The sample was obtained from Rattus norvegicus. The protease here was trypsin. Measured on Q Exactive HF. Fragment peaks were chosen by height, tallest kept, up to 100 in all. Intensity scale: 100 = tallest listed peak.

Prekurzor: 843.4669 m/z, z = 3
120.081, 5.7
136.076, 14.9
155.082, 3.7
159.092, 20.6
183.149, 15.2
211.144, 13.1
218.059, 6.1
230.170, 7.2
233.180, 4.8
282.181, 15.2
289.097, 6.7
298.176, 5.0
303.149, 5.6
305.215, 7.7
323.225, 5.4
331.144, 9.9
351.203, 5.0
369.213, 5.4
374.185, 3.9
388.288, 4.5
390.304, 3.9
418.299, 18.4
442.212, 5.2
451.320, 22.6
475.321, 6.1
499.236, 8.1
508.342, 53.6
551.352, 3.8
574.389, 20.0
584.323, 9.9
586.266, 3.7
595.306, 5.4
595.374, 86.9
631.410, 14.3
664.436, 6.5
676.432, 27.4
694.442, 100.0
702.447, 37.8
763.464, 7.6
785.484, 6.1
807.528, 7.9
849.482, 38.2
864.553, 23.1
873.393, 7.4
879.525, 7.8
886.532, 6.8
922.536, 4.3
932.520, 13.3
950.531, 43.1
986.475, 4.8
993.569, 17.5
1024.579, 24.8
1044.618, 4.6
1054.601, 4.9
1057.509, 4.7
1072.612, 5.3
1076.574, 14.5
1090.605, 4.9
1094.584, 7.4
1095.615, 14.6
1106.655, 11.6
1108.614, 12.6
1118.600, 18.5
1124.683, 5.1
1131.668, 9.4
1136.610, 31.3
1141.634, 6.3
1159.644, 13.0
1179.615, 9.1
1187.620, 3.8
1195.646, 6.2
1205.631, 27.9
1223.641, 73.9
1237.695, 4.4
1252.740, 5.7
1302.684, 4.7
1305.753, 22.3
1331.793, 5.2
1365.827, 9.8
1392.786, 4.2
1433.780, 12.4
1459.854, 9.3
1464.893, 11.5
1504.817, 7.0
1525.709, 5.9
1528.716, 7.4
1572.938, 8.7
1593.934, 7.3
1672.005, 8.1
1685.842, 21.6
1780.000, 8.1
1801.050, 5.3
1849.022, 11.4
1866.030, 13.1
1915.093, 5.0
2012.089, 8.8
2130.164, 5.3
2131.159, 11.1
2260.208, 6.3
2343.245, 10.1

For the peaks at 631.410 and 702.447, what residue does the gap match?
gap=71.037; residue=alanine (A); residue mass=71.037

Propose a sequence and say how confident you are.
(+304.21)-IGVGAM(+15.99)TWSPLAC(+57.02)GIVSGK(+304.21)
Certainty: secure

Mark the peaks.
451.320 is y1; 508.342 is y2; 595.374 is y3; 694.442 is y4; 807.528 is y5; 864.553 is y6; 1024.579 is y7; 1095.615 is y8; 1305.753 is y10; 1392.786 is y11; 418.299 is b1; 475.321 is b2; 574.389 is b3; 631.410 is b4; 702.447 is b5; 849.482 is b6; 950.531 is b7; 1136.610 is b8; 1223.641 is b9; 1433.780 is b11; 1504.817 is b12; 676.432 is y4-H2O; 785.484 is b6-CH4SO; 886.532 is b7-CH4SO; 932.520 is b7-H2O; 1072.612 is b8-CH4SO; 1118.600 is b8-H2O; 1159.644 is b9-CH4SO; 1205.631 is b9-H2O; 1302.684 is b10-H2O; 390.304 is a1; 922.536 is a7; 1108.614 is a8; 1195.646 is a9; 183.149 is int(PL-CO); 211.144 is int(PL); 218.059 is int(C(+57.02)G); 282.181 is int(PLA); 289.097 is int(AC(+57.02)G); 298.176 is int(SPL); 331.144 is int(C(+57.02)GI); 369.213 is int(SPLA); 442.212 is int(PLAC(+57.02)); 499.236 is int(PLAC(+57.02)G); 159.092 is imm(W); 305.215 is intact tag

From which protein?
Voltage-gated potassium channel subunit beta-2 (Kcnab2, P62483), residues 236 to 254.

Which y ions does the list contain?
y1, y2, y3, y4, y5, y6, y7, y8, y10 and y11.

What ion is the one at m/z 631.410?
Assignment for m/z 631.410: b4, i.e. the first 4 residues (IGVG), charge 1+.